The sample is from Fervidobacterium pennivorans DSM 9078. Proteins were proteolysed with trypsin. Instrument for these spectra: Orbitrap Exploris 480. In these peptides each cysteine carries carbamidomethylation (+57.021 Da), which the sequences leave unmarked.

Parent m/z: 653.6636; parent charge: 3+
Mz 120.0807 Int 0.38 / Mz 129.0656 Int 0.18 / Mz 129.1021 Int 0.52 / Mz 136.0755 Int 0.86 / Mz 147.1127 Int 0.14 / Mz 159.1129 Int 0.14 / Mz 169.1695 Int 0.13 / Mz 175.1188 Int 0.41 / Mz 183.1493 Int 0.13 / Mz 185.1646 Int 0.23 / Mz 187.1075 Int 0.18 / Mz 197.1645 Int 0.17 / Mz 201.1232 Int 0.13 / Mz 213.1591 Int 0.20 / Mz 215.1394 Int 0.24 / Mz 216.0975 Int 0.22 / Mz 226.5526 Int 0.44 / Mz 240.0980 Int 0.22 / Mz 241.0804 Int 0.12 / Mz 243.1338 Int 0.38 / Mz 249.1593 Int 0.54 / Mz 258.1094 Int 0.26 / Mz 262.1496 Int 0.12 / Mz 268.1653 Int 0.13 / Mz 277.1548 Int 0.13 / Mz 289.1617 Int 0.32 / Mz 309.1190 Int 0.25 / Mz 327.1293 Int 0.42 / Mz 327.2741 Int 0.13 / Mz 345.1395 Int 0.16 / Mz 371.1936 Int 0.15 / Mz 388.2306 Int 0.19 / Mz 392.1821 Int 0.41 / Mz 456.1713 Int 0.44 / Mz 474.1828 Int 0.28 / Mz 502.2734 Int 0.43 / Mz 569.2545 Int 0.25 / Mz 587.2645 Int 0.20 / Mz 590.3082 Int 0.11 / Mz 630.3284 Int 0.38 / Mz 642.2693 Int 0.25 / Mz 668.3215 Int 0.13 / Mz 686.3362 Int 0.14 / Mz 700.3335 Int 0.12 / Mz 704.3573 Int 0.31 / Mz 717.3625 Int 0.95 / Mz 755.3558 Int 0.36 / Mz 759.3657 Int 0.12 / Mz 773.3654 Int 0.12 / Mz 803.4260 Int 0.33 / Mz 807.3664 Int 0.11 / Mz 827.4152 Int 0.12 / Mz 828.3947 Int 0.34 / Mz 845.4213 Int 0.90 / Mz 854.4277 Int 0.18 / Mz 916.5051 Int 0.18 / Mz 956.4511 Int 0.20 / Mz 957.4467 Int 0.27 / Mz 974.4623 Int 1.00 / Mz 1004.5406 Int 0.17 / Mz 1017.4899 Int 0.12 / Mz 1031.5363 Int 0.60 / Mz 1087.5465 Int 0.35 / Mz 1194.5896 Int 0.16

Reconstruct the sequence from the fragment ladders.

Precursor neutral mass is 1957.969 Da (m/z 653.6636, charge state 3+).

y ladder, starting at 19.018 for water plus a proton, read from the C-terminus:
y1 175.1188: +156.1010 = R
y2 289.1617: +114.0429 = N
y3 388.2306: +99.0689 = V
y4 502.2734: +114.0428 = N
y5 630.3284: +128.0550 = Q
y6 717.3625: +87.0341 = S
y7 845.4213: +128.0588 = Q
y8 974.4623: +129.0410 = E
y9 1087.5465: +113.0842 = L/I
Taking the last y ion from MH+ leaves 871.43 = a gap of unknown composition

b ladder (N-terminus first), start = proton (1.007):
b? 345.1395: +344.1322 = a gap of unknown composition
b? 474.1828: +129.0433 = E
b? 587.2645: +113.0817 = L/I
b? 686.3362: +99.0717 = V
b? 773.3654: +87.0292 = S

From b 773.3654, y 1087.5465 and the neutral mass: 99.07 = V

What the steps support is {344.1322}ELVSVLEQSQNVNR; they leave the rest open. Read L as L or I.

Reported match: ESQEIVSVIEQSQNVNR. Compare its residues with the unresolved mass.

The gap of 344.1322 is ESQ, calculated 344.133.
Its calculated mass is 1957.970 Da, and the precursor gives 1957.969.

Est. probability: 98%
Assigned peaks: [(175.1188, "y1"), (289.1617, "y2"), (388.2306, "y3"), (502.2734, "y4"), (630.3284, "y5"), (717.3625, "y6"), (845.4213, "y7"), (974.4623, "y8"), (1087.5465, "y9"), (345.1395, "b3"), (474.1828, "b4"), (587.2645, "b5"), (686.3362, "b6"), (773.3654, "b7"), (700.3335, "y6-17"), (827.4152, "y7-18"), (828.3947, "y7-17"), (956.4511, "y8-18"), (327.1293, "b3-18"), (456.1713, "b4-18"), (569.2545, "b5-18"), (668.3215, "b6-18"), (755.3558, "b7-18"), (854.4277, "b8-18"), (159.1129, "internal VS-28"), (185.1646, "internal IV-28"), (187.1075, "internal VS"), (213.1591, "internal IV"), (215.1394, "internal EI-28"), (216.0975, "internal SQ"), (240.0980, "internal QE-18"), (243.1338, "internal EI"), (258.1094, "internal QE"), (371.1936, "internal QEI")]
Probably mixed in: LYDLVNSLQDK/2 at m/z 654.35, with y1 147.1127, b2 277.1548, b3 392.1821, y6 704.3573, y7 803.4260, y8 916.5051, y9 1031.5363